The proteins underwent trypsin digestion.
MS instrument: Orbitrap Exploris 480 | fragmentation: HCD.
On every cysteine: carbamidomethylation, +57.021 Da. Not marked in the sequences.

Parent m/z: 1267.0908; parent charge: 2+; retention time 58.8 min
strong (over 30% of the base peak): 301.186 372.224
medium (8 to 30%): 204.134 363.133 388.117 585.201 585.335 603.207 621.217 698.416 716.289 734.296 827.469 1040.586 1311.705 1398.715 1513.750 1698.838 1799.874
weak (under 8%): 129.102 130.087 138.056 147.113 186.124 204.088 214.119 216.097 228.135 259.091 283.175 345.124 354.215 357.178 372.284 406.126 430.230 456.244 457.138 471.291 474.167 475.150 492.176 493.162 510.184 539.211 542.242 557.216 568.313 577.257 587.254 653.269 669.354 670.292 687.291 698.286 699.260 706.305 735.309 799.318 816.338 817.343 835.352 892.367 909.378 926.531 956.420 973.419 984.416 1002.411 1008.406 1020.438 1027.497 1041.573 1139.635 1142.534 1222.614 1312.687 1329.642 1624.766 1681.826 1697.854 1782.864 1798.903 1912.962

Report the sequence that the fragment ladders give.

Precursor m/z = 1267.0908, charge = 2+, neutral mass = 2532.167 Da.

y fragments, read from the C-terminus, starting with one water and one proton (19.018):
y1 147.113: +128.095 = K
y2 204.134: +57.021 = G
y3 301.186: +97.052 = P
y4 372.224: +71.038 = A
y5 471.291: +99.067 = V
y6 585.335: +114.044 = N
y7 698.416: +113.081 = L/I
y8 827.469: +129.053 = E
y9 926.531: +99.062 = V
y10 1040.586: +114.055 = N
y11 1139.635: +99.049 = V
y? 1398.715: +259.080 = a gap (could be C(+57.02) + V, or M + Q, in either order)
y? 1513.750: +115.035 = a gap consistent with D
y? 1698.838: +185.088 = a gap (could be A + N, or G + Q, in either order)
y? 1799.874: +101.036 = T
y? 1912.962: +113.088 = L/I
The last y ion falls 620.21 short of MH+, which corresponds to residues left unassigned

The b-ion series, read from the N-terminus, with a start of 1.007 (one proton):
b2 259.091: +258.084 = a gap consistent with E + E
b3 406.126: +147.035 = M(+15.99)
b4 493.162: +87.036 = S
b5 621.217: +128.055 = Q
b6 734.296: +113.079 = L/I
b7 835.352: +101.056 = T
b8 892.367: +57.015 = G
b9 1020.438: +128.071 = Q

Result: [gap 258.084]M[Oxidation]SQLTGQ[gap 115.035][gap 259.080]VNVELNVAPGK, incomplete where a mass is shown. Any L could be I.

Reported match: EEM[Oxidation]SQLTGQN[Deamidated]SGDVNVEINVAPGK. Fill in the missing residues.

The gap of 258.084 is EE, calculated 258.085.
The gap of 115.035 is N[Deamidated], calculated 115.027.
The gap of 259.080 is SGD, calculated 259.080.
Total: 2532.165 Da calculated, 2532.167 Da from the precursor.

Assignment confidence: secure
Fragment matches:
| m/z | ion |
|---|---|
| 147.113 | y1 |
| 204.134 | y2 |
| 301.186 | y3 |
| 372.224 | y4 |
| 471.291 | y5 |
| 585.335 | y6 |
| 698.416 | y7 |
| 827.469 | y8 |
| 926.531 | y9 |
| 1040.586 | y10 |
| 1139.635 | y11 |
| 1311.705 | y13 |
| 1398.715 | y14 |
| 1513.750 | y15 |
| 1698.838 | y17 |
| 1799.874 | y18 |
| 1912.962 | y19 |
| 259.091 | b2 |
| 406.126 | b3 |
| 493.162 | b4 |
| 621.217 | b5 |
| 734.296 | b6 |
| 835.352 | b7 |
| 892.367 | b8 |
| 1020.438 | b9 |
| 129.102 | y1-H2O |
| 130.087 | y1-NH3 |
| 186.124 | y2-H2O |
| 283.175 | y3-H2O |
| 354.215 | y4-H2O |
| 568.313 | y6-NH3 |
| 1624.766 | y16-NH3 |
| 1681.826 | y17-NH3 |
| 1782.864 | y18-NH3 |
| 388.117 | b3-H2O |
| 475.150 | b4-H2O |
| 557.216 | b5-CH4SO |
| 603.207 | b5-H2O |
| 716.289 | b6-H2O |
| 817.343 | b7-H2O |
| 1002.411 | b9-H2O |
| 706.305 | a6 |
| 214.119 | int. VN |
| 216.097 | int. SQ |
| 228.135 | int. IN |
| 345.124 | int. M[Oxidation]SQ-H2O |
| 357.178 | int. EIN |
| 363.133 | int. M[Oxidation]SQ |
| 430.230 | int. SQLT |
| 456.244 | int. NVEI |
| 492.176 | int. EM[Oxidation]SQ |